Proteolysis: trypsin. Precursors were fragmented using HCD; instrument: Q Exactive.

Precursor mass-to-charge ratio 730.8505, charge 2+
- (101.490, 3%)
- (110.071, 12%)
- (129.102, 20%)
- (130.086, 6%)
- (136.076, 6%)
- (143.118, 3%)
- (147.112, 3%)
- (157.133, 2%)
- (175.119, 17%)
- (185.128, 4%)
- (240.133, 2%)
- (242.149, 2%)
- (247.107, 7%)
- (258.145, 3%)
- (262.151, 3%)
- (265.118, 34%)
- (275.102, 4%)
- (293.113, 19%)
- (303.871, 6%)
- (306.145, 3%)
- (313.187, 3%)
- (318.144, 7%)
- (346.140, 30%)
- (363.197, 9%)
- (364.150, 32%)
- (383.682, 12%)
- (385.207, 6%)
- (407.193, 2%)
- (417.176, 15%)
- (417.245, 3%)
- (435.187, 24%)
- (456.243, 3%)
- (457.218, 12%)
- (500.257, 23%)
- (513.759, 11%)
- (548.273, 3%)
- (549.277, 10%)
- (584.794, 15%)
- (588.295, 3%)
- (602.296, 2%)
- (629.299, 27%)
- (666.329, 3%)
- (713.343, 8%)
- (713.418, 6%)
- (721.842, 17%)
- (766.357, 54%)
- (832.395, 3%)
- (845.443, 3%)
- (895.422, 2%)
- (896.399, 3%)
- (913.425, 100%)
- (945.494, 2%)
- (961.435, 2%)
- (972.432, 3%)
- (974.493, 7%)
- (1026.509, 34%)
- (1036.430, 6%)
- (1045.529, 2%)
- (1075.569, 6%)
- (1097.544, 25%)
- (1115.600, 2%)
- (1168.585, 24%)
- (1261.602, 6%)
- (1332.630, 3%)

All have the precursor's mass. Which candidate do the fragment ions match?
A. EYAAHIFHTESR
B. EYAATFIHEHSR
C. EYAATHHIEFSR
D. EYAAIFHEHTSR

D, i.e. EYAAIFHEHTSR.

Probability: 0.99
What each peak is: immonium H (110.071) | immonium Y (136.076) | int(AI-CO) (157.133) | y1 (175.119) | int(AI) (185.128) | y2 (262.151) | a2 (265.118) | b2-H2O (275.102) | b2 (293.113) | int(YAA) (306.145) | b3-H2O (346.140) | y3 (363.197) | b3 (364.150) | y6^2 (383.682) | a4 (407.193) | b4-H2O (417.176) | b4 (435.187) | y7^2 (457.218) | y4 (500.257) | y8^2 (513.759) | b5 (548.273) | y9^2 (549.277) | y10^2 (584.794) | y5 (629.299) | y11^2 (666.329) | parent-H2O^2 (721.842) | y6 (766.357) | b7 (832.395) | y7-H2O (895.422) | y7-NH3 (896.399) | y7 (913.425) | b8 (961.435) | y8 (1026.509) | y9 (1097.544) | y10 (1168.585)